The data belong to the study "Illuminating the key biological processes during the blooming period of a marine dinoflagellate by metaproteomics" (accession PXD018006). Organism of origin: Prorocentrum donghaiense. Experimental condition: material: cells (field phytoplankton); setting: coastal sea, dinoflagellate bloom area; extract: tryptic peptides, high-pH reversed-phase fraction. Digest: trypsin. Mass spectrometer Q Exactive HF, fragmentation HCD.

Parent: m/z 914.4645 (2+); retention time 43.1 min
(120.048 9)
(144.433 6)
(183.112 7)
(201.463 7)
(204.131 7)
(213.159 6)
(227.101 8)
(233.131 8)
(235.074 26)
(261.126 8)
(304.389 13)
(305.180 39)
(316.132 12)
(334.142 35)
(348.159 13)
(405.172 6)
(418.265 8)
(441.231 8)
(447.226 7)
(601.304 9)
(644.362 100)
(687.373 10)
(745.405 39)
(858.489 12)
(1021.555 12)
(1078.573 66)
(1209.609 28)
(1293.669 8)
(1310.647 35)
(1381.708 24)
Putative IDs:
1) VSM[+15.9949]LATMGYITPEITGK | low
2) VSM[+15.9949]LATMGYITPELTGK | low
The I/L forms fit the peaks equally well.
Measured neutral mass: 1826.914 Da
Peak labels (top candidate): 204.131 y2 | 227.101 internal PE | 233.131 internal M[+15.9949]L-CO | 235.074 internal SM[+15.9949] | 261.126 internal M[+15.9949]L | 305.180 y3 | 316.132 b3-H2O | 334.142 b3 | 348.159 internal SM[+15.9949]L | 418.265 y4 | 441.231 internal ITPE | 447.226 b4 | 601.304 b6-H2O | 644.362 y6 | 745.405 y7 | 858.489 y8 | 1021.555 y9 | 1078.573 y10 | 1209.609 y11 | 1310.647 y12 | 1381.708 y13